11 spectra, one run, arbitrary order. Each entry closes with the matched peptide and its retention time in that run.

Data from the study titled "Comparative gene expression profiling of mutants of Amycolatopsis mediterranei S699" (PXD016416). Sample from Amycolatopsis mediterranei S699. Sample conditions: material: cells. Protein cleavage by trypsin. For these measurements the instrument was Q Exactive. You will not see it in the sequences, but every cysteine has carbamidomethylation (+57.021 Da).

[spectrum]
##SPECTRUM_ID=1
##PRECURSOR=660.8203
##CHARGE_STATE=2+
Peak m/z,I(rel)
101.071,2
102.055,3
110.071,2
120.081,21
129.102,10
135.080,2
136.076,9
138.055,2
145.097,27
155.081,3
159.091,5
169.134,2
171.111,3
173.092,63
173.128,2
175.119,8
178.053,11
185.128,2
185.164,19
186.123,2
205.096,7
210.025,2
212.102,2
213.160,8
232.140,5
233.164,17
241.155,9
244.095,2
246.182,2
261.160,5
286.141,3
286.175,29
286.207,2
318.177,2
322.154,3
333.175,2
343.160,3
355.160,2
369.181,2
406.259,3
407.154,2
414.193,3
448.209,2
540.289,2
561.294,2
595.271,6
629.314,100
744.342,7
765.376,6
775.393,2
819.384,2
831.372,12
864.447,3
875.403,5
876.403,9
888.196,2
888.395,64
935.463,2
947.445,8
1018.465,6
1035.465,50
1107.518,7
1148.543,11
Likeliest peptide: TALFGSDPNWGR [99%]
Labelled peaks: 120.08 -> imm. F, 145.10 -> a2, 155.08 -> b2-H2O, 159.09 -> imm. W, 173.09 -> b2, 175.12 -> y1, 185.13 -> int AL, 205.10 -> int FG, 212.10 -> int PN, 232.14 -> y2, 233.16 -> int LF-CO, 261.16 -> int LF, 286.18 -> b3, 407.15 -> int FGSD, 629.31 -> y5, 744.34 -> y6, 831.37 -> y7, 888.40 -> y8, 1035.47 -> y9, 1148.54 -> y10
Elution time: 51.7 minutes

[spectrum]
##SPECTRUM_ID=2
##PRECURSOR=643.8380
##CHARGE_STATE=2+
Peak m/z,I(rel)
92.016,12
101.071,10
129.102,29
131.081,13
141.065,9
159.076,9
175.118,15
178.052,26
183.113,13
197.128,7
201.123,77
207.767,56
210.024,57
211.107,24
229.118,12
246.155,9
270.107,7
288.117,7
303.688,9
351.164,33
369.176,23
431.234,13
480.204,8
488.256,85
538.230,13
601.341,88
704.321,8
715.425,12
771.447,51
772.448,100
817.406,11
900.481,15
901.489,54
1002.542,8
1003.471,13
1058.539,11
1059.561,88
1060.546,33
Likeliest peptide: EVGTEGILGGQAR [99%]
Labelled peaks: 101.07 -> imm. Q, 175.12 -> y1, 201.12 -> a2, 211.11 -> b2-H2O, 229.12 -> b2, 246.16 -> y2, 270.11 -> int GTE-H2O, 288.12 -> int GTE, 369.18 -> b4-H2O, 431.23 -> y4, 488.26 -> y5, 601.34 -> y6, 771.45 -> y8, 900.48 -> y9, 1058.54 -> y11
Elution time: 35.0 minutes

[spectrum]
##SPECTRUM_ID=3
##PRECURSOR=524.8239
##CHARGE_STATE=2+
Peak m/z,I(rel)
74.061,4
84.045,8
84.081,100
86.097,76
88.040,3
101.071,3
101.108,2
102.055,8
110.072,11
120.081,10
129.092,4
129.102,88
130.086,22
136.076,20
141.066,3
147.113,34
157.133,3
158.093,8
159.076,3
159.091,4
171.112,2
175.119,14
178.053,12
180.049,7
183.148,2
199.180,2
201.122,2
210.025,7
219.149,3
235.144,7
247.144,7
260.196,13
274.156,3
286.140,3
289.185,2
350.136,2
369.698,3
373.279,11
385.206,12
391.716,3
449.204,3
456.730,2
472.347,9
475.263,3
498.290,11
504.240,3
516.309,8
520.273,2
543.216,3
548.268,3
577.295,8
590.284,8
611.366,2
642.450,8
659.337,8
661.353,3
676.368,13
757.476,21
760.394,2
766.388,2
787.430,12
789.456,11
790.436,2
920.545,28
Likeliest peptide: KYDAVVLLK [99%]
Labelled peaks: 84.08 -> imm. K-NH3, 86.10 -> imm. L/I, 88.04 -> imm. D, 101.11 -> a1, 129.10 -> y1-H2O, 130.09 -> y1-NH3, 136.08 -> imm. Y, 147.11 -> y1, 171.11 -> int AV, 260.20 -> y2, 274.16 -> b2-H2O, 286.14 -> int DAV, 350.14 -> int YDA, 373.28 -> y3, 385.21 -> int DAVV, 449.20 -> int YDAV, 472.35 -> y4, 516.31 -> prec-NH3 2+, 577.30 -> b5, 642.45 -> y6, 659.34 -> b6-NH3, 676.37 -> b6, 757.48 -> y7, 789.46 -> b7, 920.55 -> y8
Elution time: 36.4 minutes

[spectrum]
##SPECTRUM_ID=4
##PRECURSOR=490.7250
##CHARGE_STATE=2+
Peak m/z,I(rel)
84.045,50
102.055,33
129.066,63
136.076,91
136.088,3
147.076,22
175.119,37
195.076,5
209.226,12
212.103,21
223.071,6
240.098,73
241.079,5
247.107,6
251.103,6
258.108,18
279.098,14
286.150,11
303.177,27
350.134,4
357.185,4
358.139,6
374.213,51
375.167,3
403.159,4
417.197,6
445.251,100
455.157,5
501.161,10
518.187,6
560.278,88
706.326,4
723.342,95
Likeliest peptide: EQYDAAQR [99%]
Labelled peaks: 84.05 -> imm. E-H2O, 102.06 -> a1, 136.08 -> imm. Y, 175.12 -> y1, 240.10 -> b2-H2O, 241.08 -> b2-NH3, 251.10 -> int YD-CO, 258.11 -> b2, 279.10 -> int YD, 286.15 -> y2-NH3, 303.18 -> y2, 350.13 -> int YDA, 357.19 -> y3-NH3, 374.21 -> y3, 403.16 -> b3-H2O, 417.20 -> y7-H2O 2+, 445.25 -> y4, 518.19 -> b4-H2O, 560.28 -> y5, 723.34 -> y6
Elution time: 26.2 minutes

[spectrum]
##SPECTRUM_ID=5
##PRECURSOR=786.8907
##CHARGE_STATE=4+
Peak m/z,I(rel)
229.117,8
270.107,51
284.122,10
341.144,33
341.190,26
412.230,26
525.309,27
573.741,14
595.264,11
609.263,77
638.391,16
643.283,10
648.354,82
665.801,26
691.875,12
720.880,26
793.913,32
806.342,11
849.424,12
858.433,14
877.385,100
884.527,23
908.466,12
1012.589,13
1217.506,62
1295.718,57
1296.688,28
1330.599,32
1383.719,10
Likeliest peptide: FTQHEYAPGDALVEFGSPADQVFLLAHGK [99%]
Labelled peaks: 229.12 -> int VE, 270.11 -> int PGD, 284.12 -> int PAD, 341.14 -> int APGD, 341.19 -> y3, 412.23 -> y4, 525.31 -> y5, 573.74 -> b10 2+, 609.26 -> b11 2+, 638.39 -> y6, 643.28 -> b5, 648.35 -> y12 2+, 665.80 -> b12 2+, 691.88 -> y13 2+, 793.91 -> y15 2+, 806.34 -> b6, 849.42 -> y16-H2O 2+, 858.43 -> y16 2+, 877.39 -> b7, 884.53 -> y8, 1012.59 -> y9, 1217.51 -> b11, 1295.72 -> y12, 1330.60 -> b12
Elution time: 52.7 minutes

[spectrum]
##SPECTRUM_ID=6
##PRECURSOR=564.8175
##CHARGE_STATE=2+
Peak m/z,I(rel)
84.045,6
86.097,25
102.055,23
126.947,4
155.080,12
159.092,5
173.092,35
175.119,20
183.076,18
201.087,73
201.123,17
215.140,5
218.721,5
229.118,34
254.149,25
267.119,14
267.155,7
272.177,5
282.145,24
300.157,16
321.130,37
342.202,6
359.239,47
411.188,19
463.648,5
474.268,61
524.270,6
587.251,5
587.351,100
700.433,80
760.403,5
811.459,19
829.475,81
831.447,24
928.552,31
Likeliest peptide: EAVELLDALR [99%]
Labelled peaks: 84.05 -> imm. E-H2O, 86.10 -> imm. L/I, 102.06 -> a1, 173.09 -> a2, 175.12 -> y1, 183.08 -> b2-H2O, 201.09 -> b2, 201.12 -> int VE-CO, 229.12 -> int VE, 282.15 -> b3-H2O, 300.16 -> b3, 342.20 -> y6-NH3 2+, 359.24 -> y3, 411.19 -> b4-H2O, 474.27 -> y4, 524.27 -> b5-H2O, 587.35 -> y5, 700.43 -> y6, 811.46 -> y7-H2O, 829.48 -> y7, 928.55 -> y8
Elution time: 48.0 minutes

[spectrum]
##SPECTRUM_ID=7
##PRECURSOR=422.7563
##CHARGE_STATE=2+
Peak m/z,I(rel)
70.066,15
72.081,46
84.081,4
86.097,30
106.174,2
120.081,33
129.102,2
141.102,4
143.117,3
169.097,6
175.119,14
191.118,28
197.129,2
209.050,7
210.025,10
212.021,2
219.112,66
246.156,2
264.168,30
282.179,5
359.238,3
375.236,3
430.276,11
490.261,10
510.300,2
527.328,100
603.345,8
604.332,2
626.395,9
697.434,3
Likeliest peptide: FAVPALAR [99%]
Labelled peaks: 70.07 -> imm. P, 72.08 -> imm. V, 86.10 -> imm. L/I, 120.08 -> imm. F, 141.10 -> int PA-CO, 169.10 -> int PA, 175.12 -> y1, 191.12 -> a2, 197.13 -> int VP, 219.11 -> b2, 246.16 -> y2, 264.17 -> y5 2+, 282.18 -> int PAL, 359.24 -> y3, 430.28 -> y4, 510.30 -> y5-NH3, 527.33 -> y5, 626.40 -> y6, 697.43 -> y7
Elution time: 49.1 minutes

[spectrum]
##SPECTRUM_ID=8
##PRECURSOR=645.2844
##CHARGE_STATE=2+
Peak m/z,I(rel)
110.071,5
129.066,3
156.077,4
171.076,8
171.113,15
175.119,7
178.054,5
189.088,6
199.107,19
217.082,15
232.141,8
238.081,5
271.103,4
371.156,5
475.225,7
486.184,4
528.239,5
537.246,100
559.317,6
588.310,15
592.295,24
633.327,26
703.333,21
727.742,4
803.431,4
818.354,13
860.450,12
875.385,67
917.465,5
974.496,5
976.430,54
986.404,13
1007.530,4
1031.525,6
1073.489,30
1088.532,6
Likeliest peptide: TDPTGDDLNEGR [99%]
Labelled peaks: 171.11 -> int PT-CO, 175.12 -> y1, 189.09 -> a2, 199.11 -> int PT, 217.08 -> b2, 232.14 -> y2, 371.16 -> int DPTG, 475.23 -> y4, 486.18 -> int PTGDD, 528.24 -> y10-H2O 2+, 537.25 -> y10 2+, 588.31 -> y5, 703.33 -> y6, 875.39 -> y8, 976.43 -> y9, 1073.49 -> y10
Elution time: 26.6 minutes

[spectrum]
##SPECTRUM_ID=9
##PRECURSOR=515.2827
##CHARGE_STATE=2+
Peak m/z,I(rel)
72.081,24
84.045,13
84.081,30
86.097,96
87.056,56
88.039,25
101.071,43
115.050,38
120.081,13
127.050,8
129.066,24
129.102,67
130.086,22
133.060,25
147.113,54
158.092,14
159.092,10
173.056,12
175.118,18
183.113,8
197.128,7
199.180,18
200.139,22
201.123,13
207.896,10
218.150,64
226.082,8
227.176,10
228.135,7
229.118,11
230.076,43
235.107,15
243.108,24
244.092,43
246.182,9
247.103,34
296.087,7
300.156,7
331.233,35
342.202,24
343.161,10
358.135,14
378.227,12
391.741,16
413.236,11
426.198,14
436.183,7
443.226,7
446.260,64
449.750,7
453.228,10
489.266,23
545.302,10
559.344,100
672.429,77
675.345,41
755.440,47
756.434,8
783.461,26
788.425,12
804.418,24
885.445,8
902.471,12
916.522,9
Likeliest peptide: GGDQLLDIAK [99%]
Labelled peaks: 84.05 -> imm. Q-NH3, 84.08 -> imm. K-NH3, 86.10 -> imm. L/I, 87.06 -> a2, 88.04 -> imm. D, 101.07 -> imm. Q, 115.05 -> b2, 129.10 -> y1-H2O, 130.09 -> y1-NH3, 147.11 -> y1, 173.06 -> int GD, 199.18 -> int LL-CO, 200.14 -> y2-H2O, 201.12 -> y2-NH3, 218.15 -> y2, 227.18 -> int LL, 229.12 -> int LD, 230.08 -> b3, 244.09 -> int DQ, 300.16 -> int DIA, 331.23 -> y3, 342.20 -> int LLD, 358.14 -> b4, 391.74 -> y7-H2O 2+, 413.24 -> int LDIA, 446.26 -> y4, 449.75 -> y8-NH3 2+, 559.34 -> y5, 672.43 -> y6, 783.46 -> y7-NH3
Elution time: 46.5 minutes

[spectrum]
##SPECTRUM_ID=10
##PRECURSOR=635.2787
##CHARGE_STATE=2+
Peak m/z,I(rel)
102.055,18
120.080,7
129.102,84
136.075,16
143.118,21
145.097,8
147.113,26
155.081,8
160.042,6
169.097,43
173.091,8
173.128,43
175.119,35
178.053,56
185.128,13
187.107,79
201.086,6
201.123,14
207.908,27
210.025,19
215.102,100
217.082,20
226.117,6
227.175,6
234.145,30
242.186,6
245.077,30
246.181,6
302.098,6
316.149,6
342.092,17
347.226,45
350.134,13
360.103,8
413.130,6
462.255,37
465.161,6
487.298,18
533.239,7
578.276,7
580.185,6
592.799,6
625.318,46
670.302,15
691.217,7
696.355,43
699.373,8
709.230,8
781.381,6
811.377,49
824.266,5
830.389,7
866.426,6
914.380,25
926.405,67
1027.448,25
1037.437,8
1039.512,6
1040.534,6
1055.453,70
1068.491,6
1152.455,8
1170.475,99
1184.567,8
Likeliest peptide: VDEDDAYDLSK [99%]
Labelled peaks: 102.06 -> imm. E, 129.10 -> y1-H2O, 136.08 -> imm. Y, 147.11 -> y1, 173.13 -> int LS-CO, 187.11 -> a2, 201.12 -> int LS, 215.10 -> b2, 217.08 -> int DE-CO, 234.15 -> y2, 245.08 -> int DE, 302.10 -> int DDA, 316.15 -> a3, 342.09 -> int DED-H2O, 347.23 -> y3, 350.13 -> int DAY, 360.10 -> int DED, 462.26 -> y4, 465.16 -> int DDAY, 625.32 -> y5, 696.36 -> y6, 811.38 -> y7, 926.41 -> y8, 1037.44 -> y9-H2O, 1055.45 -> y9, 1152.46 -> y10-H2O, 1170.48 -> y10
Elution time: 32.3 minutes

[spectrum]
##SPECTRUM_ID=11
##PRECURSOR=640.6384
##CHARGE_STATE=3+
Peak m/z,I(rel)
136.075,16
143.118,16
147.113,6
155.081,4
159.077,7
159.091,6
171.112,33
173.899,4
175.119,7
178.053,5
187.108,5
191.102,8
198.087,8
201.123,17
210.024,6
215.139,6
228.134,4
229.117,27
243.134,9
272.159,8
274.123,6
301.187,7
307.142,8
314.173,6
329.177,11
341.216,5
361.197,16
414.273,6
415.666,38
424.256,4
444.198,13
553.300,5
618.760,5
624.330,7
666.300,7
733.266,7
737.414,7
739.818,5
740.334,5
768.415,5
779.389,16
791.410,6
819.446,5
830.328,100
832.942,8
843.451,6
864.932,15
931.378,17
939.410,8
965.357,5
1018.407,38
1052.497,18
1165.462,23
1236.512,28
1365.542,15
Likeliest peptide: IGTGLLEAFSTPCEHCK [99%]
Labelled peaks: 143.12 -> a2, 147.11 -> y1, 159.08 -> int GT, 171.11 -> b2, 215.14 -> int LE-CO, 243.13 -> int LE, 272.16 -> b3, 301.19 -> a4, 307.14 -> y2, 329.18 -> b4, 415.67 -> y6 2+, 424.26 -> b5-H2O, 444.20 -> y3, 618.76 -> y10 2+, 733.27 -> y5, 737.41 -> b8-H2O, 739.82 -> y12 2+, 830.33 -> y6, 931.38 -> y7, 1018.41 -> y8, 1165.46 -> y9, 1236.51 -> y10, 1365.54 -> y11
Elution time: 45.5 minutes